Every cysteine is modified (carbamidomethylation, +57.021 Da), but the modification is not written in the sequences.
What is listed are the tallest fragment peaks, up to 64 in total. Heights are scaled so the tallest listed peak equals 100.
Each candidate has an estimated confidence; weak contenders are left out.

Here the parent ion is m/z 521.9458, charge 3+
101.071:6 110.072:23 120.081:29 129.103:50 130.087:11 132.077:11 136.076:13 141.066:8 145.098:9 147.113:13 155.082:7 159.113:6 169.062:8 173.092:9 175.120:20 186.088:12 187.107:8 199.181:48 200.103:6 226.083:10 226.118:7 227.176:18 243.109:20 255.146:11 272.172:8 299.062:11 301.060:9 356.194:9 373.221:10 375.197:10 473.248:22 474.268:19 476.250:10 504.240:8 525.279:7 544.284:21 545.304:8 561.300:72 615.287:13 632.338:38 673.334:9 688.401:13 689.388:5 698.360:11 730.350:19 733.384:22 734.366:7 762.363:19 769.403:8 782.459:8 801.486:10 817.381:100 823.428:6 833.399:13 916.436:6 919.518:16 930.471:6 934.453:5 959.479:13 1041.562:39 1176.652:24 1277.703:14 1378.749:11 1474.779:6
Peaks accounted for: [(147.113, "y1"), (159.113, "y3++"), (782.459, "y7"), (919.518, "y8"), (1176.652, "y11"), (1277.703, "y12"), (1378.749, "y13"), (186.088, "b2"), (129.103, "y1-H2O"), (130.087, "y1-NH3"), (1474.779, "y14-H2O"), (169.062, "b2-NH3"), (101.071, "imm. Q"), (110.072, "imm. H")]
Assignment: ANTTSGIHSHIQGLK, firm
Theoretical neutral mass: 1562.8165 Da
Matched intensity: 20%
Backbone bonds with an ion: 7 of 14
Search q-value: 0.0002
Protein's organism: Trypanosoma brucei
Neutral mass: 1562.816 Da

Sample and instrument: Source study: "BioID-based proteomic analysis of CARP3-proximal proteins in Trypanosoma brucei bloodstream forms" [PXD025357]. Derived from Trypanosoma brucei. Sample details: material: cells; time: bloodstream form. Digestion enzyme: trypsin. The mass spectrometer used for acquisition was Q Exactive. Charge deconvolution was applied to those fragments whose charge was readable.